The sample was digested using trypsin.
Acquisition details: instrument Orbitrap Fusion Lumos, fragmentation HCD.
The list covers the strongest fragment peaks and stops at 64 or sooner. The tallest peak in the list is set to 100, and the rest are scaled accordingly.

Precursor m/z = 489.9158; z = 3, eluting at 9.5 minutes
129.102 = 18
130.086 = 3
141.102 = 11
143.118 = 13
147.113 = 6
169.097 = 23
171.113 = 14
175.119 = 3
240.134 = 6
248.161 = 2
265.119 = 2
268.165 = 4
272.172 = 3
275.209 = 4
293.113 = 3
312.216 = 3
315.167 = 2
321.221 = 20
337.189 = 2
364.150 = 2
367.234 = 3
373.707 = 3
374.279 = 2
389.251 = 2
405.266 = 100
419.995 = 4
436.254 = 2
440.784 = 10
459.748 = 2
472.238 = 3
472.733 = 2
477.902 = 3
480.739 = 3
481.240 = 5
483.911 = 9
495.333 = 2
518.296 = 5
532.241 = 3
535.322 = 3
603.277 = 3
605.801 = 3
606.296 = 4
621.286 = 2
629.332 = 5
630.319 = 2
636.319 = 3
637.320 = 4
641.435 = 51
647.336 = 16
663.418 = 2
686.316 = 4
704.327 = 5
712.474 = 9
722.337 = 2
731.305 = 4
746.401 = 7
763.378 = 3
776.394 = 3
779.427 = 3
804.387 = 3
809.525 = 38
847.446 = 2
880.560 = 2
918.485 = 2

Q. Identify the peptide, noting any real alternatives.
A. {"EKYEATVEENKK": "near certain, 99%"}

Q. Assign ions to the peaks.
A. y1-18 129.10, y1-17 130.09, y1 147.11, b2-18 240.13, y2 275.21, y5-18(2+) 315.17, y6(2+) 373.71, y3 389.25, y8(2+) 459.75, precursor-18(3+) 483.91, y4 518.30, b4-18 532.24, b5-18 603.28, y10(2+) 605.80, b5 621.29, y5-18 629.33, y5-17 630.32, y5 647.34, b6-18 704.33, b6 722.34, y6 746.40, b7-17 804.39, y7 847.45, y8 918.49

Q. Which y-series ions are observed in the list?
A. y1, y2, y3, y4, y5, y6, y7, y8 and y10.

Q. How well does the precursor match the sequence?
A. The calculated m/z comes out at 489.9157, for an error of +0.2 ppm.